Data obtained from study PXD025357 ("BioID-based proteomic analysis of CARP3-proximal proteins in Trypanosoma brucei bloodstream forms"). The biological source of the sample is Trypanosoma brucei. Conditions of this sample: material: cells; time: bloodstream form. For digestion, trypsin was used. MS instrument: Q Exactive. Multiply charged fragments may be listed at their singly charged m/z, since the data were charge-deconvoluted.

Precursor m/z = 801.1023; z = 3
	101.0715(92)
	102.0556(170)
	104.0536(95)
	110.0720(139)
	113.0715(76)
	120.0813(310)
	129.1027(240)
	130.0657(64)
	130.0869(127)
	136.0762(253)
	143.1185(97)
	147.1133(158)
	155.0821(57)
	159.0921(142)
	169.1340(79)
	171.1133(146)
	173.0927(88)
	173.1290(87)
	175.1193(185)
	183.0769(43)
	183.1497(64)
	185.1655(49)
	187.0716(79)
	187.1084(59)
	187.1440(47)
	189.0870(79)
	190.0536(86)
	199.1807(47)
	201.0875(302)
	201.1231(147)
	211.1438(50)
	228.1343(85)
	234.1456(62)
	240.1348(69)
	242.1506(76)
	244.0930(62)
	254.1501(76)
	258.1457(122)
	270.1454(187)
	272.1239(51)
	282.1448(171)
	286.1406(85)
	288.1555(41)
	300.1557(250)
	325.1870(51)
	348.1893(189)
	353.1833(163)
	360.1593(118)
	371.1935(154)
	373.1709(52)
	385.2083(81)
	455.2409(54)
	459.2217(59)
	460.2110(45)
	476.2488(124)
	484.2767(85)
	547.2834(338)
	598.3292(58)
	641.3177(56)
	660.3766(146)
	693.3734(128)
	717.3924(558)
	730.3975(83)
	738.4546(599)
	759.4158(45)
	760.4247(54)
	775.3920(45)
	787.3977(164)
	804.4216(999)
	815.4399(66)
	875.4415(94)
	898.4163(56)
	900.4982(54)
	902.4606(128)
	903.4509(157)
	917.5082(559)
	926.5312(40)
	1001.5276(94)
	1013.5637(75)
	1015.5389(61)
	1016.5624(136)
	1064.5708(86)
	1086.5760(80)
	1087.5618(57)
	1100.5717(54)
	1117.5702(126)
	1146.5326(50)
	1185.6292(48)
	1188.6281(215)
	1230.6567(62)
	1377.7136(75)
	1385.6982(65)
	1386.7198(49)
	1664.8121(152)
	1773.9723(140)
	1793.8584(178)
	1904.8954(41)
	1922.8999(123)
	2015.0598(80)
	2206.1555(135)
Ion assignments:
| m/z | ion |
|---|---|
| 804.4216 | y8 |
| 917.5082 | y9 |
| 717.3924 | y7 |
| 547.2834 | y5 |
| 201.0875 | b2 |
| 300.1557 | b3 |
| 129.1027 | y1-H2O |
| 1188.6281 | y12 |
| 348.1893 | y3 |
| 270.1454 | internal SLS-H2O |
| 282.1448 | b3-H2O |
| 102.0556 | a1 |
| 787.3977 | y8-NH3 |
| 353.1833 | b4-H2O |
| 147.1133 | y1 |
| 371.1935 | b4 |
| 201.1231 | internal SL |
| 660.3766 | y6 |
| 171.1133 | internal AV |
| 693.3734 | b14^2+ |
| 130.0869 | y1-NH3 |
| 476.2488 | y4 |
| 258.1457 | internal SLG |
| 143.1185 | internal AV-CO |
| 101.0715 | Q immonium |
| 173.0927 | a2 |
| 173.1290 | internal SL-CO |
| 286.1406 | internal LGD |
| 484.2767 | b5 |
| 228.1343 | internal IN |
| 385.2083 | internal LGDV |
| 242.1506 | internal AVA |
| 1013.5637 | b10 |
| 240.1348 | internal SLG-H2O |
| 234.1456 | y2 |
| 459.2217 | y4-NH3 |
| 598.3292 | b6 |
| 373.1709 | internal SLGD |
| 272.1239 | internal GDV |
| 183.0769 | b2-H2O |
| 288.1555 | internal SLS |
| 926.5312 | b9 |
Peptide: EAVAINKSLSSLGDVISGLAQNSK
Certainty: very strong, 99%
PTMs: none
Chemical formula: C102H177N29O37
Calculated mass: 2400.2860 Da
Error: -0.4 ppm
Share of listed intensity explained: 55%
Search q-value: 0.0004
Observed mass: 2400.285 Da
Order not fixed by the main ion series: E1-A2, K7-L9, S11-L12, G13-D14